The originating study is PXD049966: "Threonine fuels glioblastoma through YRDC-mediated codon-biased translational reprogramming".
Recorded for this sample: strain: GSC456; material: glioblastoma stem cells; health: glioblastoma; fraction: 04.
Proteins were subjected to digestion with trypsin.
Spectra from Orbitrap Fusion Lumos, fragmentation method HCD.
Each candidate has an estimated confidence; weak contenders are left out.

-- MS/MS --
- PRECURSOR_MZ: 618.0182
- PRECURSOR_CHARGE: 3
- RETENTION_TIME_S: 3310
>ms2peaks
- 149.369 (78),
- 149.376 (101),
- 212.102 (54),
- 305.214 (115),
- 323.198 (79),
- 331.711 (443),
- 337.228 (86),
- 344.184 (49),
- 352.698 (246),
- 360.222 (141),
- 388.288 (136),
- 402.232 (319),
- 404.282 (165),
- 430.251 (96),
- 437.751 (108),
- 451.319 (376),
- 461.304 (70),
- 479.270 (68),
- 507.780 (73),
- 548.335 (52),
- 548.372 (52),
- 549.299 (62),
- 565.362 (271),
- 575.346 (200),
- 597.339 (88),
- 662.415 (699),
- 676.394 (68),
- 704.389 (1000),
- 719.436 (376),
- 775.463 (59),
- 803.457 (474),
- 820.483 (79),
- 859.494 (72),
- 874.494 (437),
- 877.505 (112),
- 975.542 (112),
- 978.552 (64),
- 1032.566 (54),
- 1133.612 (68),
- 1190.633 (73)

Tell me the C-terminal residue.
Lysine (K).

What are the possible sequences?
(+304.21)-VGNEVATGTGPNK(+304.21)
Assignment confidence: 0.99

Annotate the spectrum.
212.102 = internal-PN | 305.214 = whole tag | 323.198 = y3-NH3++ | 331.711 = y3++ | 360.222 = y4++ | 402.232 = y5-NH3++ | 404.282 = b1 | 430.251 = y6-H2O++ | 451.319 = y1 | 461.304 = b2 | 548.335 = y2-NH3 | 565.362 = y2 | 575.346 = b3 | 662.415 = y3 | 676.394 = a4 | 704.389 = b4 | 719.436 = y4 | 775.463 = a5 | 803.457 = b5 | 820.483 = y5 | 859.494 = y6-H2O | 874.494 = b6 | 877.505 = y6 | 975.542 = b7 | 978.552 = y7 | 1032.566 = b8 | 1133.612 = b9 | 1190.633 = b10

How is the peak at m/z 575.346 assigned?
The signal at m/z 575.346 is annotated b3: the first 3 residues (VGN), charge 1+.

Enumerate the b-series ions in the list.
b1, b2, b3, b4, b5, b6, b7, b8, b9 and b10.

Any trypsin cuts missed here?
None were missed.

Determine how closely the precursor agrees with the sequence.
The calculated m/z is 618.0189, so the error is -1.1 ppm.